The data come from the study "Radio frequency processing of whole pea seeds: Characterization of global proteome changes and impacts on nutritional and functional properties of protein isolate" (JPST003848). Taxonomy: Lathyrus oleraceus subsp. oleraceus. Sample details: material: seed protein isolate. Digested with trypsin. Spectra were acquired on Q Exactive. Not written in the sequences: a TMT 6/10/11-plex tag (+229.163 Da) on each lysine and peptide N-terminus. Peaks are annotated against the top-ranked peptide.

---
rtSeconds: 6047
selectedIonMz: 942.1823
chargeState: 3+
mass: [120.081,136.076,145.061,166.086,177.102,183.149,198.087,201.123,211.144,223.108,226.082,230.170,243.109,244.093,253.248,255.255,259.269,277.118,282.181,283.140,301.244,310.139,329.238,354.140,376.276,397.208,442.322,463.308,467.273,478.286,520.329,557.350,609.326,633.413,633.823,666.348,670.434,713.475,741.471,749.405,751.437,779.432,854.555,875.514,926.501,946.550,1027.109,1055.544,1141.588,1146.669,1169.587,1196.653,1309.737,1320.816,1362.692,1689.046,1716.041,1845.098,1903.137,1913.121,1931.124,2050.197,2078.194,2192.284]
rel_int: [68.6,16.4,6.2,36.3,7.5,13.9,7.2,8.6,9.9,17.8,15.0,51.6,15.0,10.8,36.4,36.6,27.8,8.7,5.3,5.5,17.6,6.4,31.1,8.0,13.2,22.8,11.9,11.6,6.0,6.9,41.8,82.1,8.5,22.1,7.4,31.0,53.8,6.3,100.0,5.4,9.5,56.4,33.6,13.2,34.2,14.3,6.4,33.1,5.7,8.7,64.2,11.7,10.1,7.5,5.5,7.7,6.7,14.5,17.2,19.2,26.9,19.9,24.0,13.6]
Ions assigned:
120.081  imm F
230.170  tag ion
282.181  PLA internal
376.276  y(1)
397.208  PLAD internal
463.308  y(2)
478.286  b(2)
520.329  y(3)
609.326  b(3)
633.413  y(4)
666.348  b(4)
751.437  a(5)
779.432  b(5)
875.514  y(6)
926.501  b(6)
946.550  y(7)
1055.544  b(7)
1141.588  a(8)
1146.669  y(9)
1169.587  b(8)
1362.692  b(10)-17
Peptide: FTMGLFENPLADLSLANQLGSK
ID confidence: 0.99
Mods: only the fixed ones | Formula: C122[13C]8H208N28[15N]2O37S | Theoretical neutral mass: 2823.5246 Da | Intensity explained: 39% | Cleavages seen: 14 of 21 | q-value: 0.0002 | Protein match: beta-glucosidase (KIW84_053220, A0A9D5AD22) | Residues: 377-398 | Taxon: Pisum sativum | Observed mass: 2823.525 Da | Order not shown by the fragments: F1-T2, P9-L13, S14-L15, N17-Q18